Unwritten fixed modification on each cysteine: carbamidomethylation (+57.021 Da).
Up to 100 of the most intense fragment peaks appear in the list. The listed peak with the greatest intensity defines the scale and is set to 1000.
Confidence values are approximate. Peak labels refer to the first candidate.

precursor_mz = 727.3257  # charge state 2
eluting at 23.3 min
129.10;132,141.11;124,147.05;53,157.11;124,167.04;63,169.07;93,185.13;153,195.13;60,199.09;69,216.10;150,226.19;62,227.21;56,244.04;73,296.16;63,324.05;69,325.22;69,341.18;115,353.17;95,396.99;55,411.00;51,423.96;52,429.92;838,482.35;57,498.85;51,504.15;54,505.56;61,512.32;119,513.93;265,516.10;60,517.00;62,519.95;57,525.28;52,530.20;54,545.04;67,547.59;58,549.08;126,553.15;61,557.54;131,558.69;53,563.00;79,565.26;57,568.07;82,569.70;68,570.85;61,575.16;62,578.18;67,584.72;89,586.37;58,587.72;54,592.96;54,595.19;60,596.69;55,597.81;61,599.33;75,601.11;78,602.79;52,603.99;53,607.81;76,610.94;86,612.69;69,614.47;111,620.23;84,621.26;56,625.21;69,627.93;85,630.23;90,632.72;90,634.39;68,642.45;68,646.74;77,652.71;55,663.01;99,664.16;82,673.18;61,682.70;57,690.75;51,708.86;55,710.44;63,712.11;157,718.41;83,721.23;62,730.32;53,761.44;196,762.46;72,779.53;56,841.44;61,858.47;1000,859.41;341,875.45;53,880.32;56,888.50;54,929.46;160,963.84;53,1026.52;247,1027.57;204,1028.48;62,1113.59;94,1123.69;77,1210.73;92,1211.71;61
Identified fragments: y7+ 761.44, y8+ 858.47, y8++ 429.92, y9+ 929.46, y10+ 1026.52, y10++ 513.93, y11+ 1113.59, y11++ 557.54, y12+ 1210.73, b3+ 341.18, b5+ 525.28, y1-H2O+ 129.10, y8-NH3+ 841.44, b2-H2O+ 226.19, b9-NH3+ 888.50, a2+ 216.10, prec-H2O++ 718.41, y8+ isotope 859.41, y10+ isotope 1027.57, y12+ isotope 1211.71
Interpretation: NEPSPAPPDSDAEK, 99%
Modifications: none
Monoisotopic mass: 1452.6369 Da
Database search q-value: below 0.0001
From protein: Nonsense-mediated mRNA decay factor SMG8 (Smg8, Q8VE18)
Neutral mass: 1452.637 Da
Residues the ladder does not order: N1-E2, P8-K14

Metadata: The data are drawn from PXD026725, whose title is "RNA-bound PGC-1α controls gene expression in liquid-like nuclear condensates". This one is from Mus musculus. The proteins had been digested by trypsin. Low-resolution MS/MS; allow 0.5 m/z on fragment masses.